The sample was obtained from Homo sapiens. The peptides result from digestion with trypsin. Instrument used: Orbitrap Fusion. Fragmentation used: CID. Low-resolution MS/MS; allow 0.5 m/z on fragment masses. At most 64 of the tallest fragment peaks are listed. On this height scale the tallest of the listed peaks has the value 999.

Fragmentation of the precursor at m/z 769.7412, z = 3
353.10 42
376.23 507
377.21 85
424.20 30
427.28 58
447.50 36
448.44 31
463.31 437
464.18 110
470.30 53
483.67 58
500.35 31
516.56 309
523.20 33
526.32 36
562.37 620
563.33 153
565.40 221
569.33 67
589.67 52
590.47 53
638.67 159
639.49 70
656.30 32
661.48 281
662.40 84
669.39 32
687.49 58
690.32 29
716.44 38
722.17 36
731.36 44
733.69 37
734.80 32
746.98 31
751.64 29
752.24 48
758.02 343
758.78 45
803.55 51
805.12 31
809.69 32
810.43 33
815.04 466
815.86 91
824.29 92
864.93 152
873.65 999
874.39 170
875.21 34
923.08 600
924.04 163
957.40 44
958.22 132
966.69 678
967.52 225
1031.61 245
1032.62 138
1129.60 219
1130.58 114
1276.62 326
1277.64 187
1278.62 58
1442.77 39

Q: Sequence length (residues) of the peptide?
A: Peptide length = 15 residues.

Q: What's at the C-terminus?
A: Lysine, i.e. K.

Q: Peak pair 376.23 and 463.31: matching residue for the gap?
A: The step is 87.08; serine (S) has residue mass 87.03 and matches it.

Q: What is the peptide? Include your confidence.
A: [TMT6plex]-YFEPEAYFPSWVVSK[TMT6plex]
Assignment confidence: 99%
Close rivals: none close

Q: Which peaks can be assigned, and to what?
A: [(376.23, "y1"), (377.21, "y1 13C"), (463.31, "y2"), (464.18, "y2 13C"), (516.56, "y7²⁺"), (562.37, "y3"), (563.33, "y3 13C"), (565.40, "b7²⁺"), (638.67, "b8²⁺"), (661.48, "y4"), (662.40, "y4 13C"), (669.39, "b3"), (687.49, "b9²⁺"), (815.04, "b11-H2O²⁺"), (824.29, "b11²⁺"), (873.65, "b12²⁺"), (923.08, "b13²⁺"), (958.22, "y14²⁺"), (966.69, "b14²⁺"), (1031.61, "y7"), (1032.62, "y7 13C"), (1129.60, "b7"), (1130.58, "b7 13C"), (1276.62, "b8"), (1277.64, "b8 13C"), (1442.77, "b10-H2O")]

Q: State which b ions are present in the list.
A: b3, b7, b8, b9, b11, b12, b13 and b14.

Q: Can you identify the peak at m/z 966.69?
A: The ion b14²⁺ accounts for m/z 966.69: the first 14 residues (YFEPEAYFPSWVVS), charge 2+.

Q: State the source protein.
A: FERM domain-containing protein 6 (FRMD6, Q96NE9), residues 176 to 190.